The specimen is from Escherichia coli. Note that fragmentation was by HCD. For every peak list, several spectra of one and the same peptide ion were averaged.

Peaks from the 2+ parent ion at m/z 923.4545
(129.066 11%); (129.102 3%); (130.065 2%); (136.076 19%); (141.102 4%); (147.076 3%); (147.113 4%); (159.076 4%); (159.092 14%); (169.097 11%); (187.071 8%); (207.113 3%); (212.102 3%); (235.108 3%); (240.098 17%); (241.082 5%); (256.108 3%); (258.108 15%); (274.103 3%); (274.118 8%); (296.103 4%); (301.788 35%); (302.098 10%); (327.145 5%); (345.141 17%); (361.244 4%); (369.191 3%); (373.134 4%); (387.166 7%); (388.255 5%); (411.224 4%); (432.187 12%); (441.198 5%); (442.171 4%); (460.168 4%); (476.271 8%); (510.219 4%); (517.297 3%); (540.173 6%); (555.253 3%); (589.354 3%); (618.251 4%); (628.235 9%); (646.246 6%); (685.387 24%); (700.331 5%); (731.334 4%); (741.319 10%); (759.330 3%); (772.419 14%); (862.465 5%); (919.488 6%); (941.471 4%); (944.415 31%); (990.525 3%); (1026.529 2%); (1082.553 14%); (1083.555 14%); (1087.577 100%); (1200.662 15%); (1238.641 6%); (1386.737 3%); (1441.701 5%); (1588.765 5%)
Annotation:
129.102: y1-H2O
141.102: PA-CO internal
147.113: y1
159.076: a2
159.092: imm(W)
169.097: PA internal
187.071: b2
207.113: FS-CO internal
235.108: FS internal
256.108: SW-H2O internal
274.103: a3
274.118: SW internal
302.098: b3
345.141: a4
373.134: b4
388.255: y3
411.224: PAEL internal
460.168: b5
517.297: y4
618.251: a6
628.235: b6-H2O
646.246: b6
685.387: y6
731.334: a7
741.319: b7-H2O
759.330: b7
772.419: y7
919.488: y8
990.525: y9
1087.577: y10
1200.662: y11
1386.737: y12
Plausible peptides:
1. GEDASWLPAFSPAELQK	99%
Intensity explained: 54% | Taxon: Escherichia coli